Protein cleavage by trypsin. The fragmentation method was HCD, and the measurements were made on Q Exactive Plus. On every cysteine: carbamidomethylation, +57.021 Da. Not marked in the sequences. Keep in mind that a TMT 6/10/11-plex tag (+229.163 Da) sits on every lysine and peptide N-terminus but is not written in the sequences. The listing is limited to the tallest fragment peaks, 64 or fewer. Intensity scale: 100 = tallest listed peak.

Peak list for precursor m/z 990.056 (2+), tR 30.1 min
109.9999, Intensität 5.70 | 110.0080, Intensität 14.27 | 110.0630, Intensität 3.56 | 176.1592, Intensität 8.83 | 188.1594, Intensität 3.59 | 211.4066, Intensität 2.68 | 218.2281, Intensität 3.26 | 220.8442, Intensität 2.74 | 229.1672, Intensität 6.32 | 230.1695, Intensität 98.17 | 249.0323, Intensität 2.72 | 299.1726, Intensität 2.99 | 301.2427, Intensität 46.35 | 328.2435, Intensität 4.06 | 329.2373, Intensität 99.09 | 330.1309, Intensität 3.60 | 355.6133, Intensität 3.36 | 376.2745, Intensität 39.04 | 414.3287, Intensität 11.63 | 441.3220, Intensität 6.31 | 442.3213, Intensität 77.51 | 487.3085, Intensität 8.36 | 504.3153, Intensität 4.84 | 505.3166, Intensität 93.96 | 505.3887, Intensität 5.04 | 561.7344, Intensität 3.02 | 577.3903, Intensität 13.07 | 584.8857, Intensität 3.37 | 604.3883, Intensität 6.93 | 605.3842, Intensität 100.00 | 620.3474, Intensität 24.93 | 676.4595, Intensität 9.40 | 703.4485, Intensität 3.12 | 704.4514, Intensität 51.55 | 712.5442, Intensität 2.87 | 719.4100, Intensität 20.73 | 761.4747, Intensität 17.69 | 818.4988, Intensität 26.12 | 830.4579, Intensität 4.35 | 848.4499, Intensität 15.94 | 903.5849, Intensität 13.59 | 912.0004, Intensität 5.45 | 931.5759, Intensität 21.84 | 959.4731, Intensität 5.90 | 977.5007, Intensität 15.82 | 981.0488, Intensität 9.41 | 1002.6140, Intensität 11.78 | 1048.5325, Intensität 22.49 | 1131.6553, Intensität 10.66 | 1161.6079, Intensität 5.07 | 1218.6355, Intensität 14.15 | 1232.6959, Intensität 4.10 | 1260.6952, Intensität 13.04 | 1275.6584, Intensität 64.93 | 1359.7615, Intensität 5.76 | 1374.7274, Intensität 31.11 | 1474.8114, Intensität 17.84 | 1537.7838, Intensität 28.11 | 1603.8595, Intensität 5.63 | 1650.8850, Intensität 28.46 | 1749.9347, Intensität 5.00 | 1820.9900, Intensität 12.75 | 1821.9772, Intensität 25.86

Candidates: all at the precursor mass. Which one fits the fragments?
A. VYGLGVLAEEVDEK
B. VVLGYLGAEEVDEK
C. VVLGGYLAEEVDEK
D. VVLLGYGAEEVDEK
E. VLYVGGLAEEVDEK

Result: E, VLYVGGLAEEVDEK. b and y ion matches: 18 for A, 18 for B, 18 for C, 16 for D and 24 for E.

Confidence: high, 99%
Matched peaks: 376.27 [y1] | 505.32 [y2] | 620.35 [y3] | 719.41 [y4] | 848.45 [y5] | 977.50 [y6] | 1048.53 [y7] | 1161.61 [y8] | 1218.64 [y9] | 1275.66 [y10] | 1374.73 [y11] | 1537.78 [y12] | 1650.89 [y13] | 329.24 [b1] | 442.32 [b2] | 605.38 [b3] | 704.45 [b4] | 761.47 [b5] | 818.50 [b6] | 931.58 [b7] | 1002.61 [b8] | 1131.66 [b9] | 1260.70 [b10] | 1359.76 [b11] | 487.31 [y2-H2O] | 301.24 [a1] | 414.33 [a2] | 577.39 [a3] | 676.46 [a4] | 903.58 [a7] | 981.05 [parent-H2O²⁺] | 299.17 [GGLA internal] | 330.13 [AEE internal] | 230.17 [intact tag]